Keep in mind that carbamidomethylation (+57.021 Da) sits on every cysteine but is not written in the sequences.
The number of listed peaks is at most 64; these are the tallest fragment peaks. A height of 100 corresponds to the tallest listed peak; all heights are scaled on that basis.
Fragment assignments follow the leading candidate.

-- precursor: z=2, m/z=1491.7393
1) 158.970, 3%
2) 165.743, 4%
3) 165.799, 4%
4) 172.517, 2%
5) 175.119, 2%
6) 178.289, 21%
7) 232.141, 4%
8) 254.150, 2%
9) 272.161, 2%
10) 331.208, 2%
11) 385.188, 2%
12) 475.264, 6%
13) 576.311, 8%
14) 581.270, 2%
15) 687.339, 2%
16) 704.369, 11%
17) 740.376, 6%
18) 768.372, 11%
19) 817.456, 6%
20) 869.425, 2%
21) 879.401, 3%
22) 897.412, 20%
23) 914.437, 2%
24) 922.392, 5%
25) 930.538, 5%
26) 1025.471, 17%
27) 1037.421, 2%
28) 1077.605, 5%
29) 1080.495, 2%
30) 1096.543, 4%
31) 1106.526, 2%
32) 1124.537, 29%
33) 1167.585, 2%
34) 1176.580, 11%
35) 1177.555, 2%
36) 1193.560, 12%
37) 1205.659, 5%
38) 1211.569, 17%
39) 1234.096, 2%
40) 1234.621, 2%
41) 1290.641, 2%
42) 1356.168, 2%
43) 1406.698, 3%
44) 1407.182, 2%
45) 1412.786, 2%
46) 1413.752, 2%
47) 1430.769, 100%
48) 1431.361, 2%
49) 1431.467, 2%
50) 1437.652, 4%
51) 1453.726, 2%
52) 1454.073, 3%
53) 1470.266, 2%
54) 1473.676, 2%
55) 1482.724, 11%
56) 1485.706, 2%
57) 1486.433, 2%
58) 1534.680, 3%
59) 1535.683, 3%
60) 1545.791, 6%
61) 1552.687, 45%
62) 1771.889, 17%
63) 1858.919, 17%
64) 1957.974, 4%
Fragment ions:
- y14, 1430.769
- b14, 1552.687
- b10, 1124.537
- b8, 897.412
- b9, 1025.471
- y17, 1771.889
- b11, 1211.569
- y18, 1858.919
- b11-H2O, 1193.560
- y7, 704.369
- b7, 768.372
- prec-H2O^2, 1482.724
- y22^2, 1176.580
- y6, 576.311
- y5, 475.264
- y8, 817.456
- y15, 1545.791
- a7, 740.376
- y10, 1077.605
- y9, 930.538
- y11, 1205.659
- y2, 232.141
- a10, 1096.543
- b13, 1437.652
- y19, 1957.974
- b14-NH3, 1535.683
- b14-H2O, 1534.680
- b8-H2O, 879.401
- y26^2, 1406.698
- y14-NH3, 1413.752
- b3, 272.161
- y1, 175.119
- y22-H2O^2, 1167.585
- y23^2, 1234.096
- y25^2, 1356.168
- y24^2, 1290.641
- y14-H2O, 1412.786
- b10-H2O, 1106.526
- y7-NH3, 687.339
- b3-H2O, 254.150
- y3, 331.208
- b4-H2O, 385.188
Proposed sequence: GLTMLDHEQVSPEDPGAQFLIQTGSVGR 99%
Modified residues: none | Calculated monoisotopic mass: 2981.4553 Da | Error: +2.9 ppm | Source protein: SUMO-activating enzyme subunit 1 (Sae1, Q9R1T2) | Position in protein: 66-93 | Taxon: Mus musculus

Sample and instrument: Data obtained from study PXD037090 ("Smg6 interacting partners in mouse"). The sample was prepared from Mus musculus. The sample: material: chromatoid body from testis; genotype: control (Smg6 floxed, Ngn3-Cre negative); extract: DDX4 immunoprecipitation (chromatoid body isolation). Cleaved with trypsin. These are HCD spectra acquired on LTQ Orbitrap Elite.